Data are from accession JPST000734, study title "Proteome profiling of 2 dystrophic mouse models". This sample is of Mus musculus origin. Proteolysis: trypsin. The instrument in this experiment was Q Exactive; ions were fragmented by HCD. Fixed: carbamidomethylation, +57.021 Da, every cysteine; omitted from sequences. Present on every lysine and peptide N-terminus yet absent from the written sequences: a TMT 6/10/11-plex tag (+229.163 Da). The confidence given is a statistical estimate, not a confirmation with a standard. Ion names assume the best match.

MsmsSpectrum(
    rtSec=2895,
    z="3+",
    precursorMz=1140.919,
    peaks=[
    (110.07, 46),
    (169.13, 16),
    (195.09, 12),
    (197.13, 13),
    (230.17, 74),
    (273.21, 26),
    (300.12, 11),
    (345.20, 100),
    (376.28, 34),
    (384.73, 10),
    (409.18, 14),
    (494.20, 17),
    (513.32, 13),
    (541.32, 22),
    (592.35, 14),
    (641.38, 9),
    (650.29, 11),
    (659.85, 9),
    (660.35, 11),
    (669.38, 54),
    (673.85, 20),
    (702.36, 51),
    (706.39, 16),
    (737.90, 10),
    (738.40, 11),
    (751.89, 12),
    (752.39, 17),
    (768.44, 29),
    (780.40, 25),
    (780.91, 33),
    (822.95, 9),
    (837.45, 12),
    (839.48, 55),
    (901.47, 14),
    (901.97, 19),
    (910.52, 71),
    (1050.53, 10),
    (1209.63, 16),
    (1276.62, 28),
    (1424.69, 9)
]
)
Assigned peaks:
376.28 y1
592.35 y3
706.39 y4
1050.53 y7
1276.62 y9
345.20 b1
541.32 b3
669.38 b4
768.44 b5
839.48 b6
910.52 b7
1209.63 b10
673.85 b11^2
702.36 b12^2
751.89 b13^2
780.40 b14^2
901.47 b16^2
513.32 a3
641.38 a4
169.13 internal PV-CO
195.09 internal HG
197.13 internal PV
300.12 internal PSD
409.18 internal DHGV
494.20 internal PSDHG
110.07 H immonium
230.17 cleaved tag
752.39 b13^2 iso1
780.91 b14^2 iso1
901.97 b16^2 iso1
Sequence: DPVQVAAPSDHGVGIEPVFPENTENSEK (99%)
Molecular formula: C144[13C]8H236N36[15N]2O51
Monoisotopic mass: 3419.7251 Da
Protein match: Tripeptidyl-peptidase 2 (Tpp2, Q64514)
Species: Mus musculus
Order taken from the database: P2-V3, P8-D10, I15-E16, P17-F19, P20-E21, N22-E24, S26-E27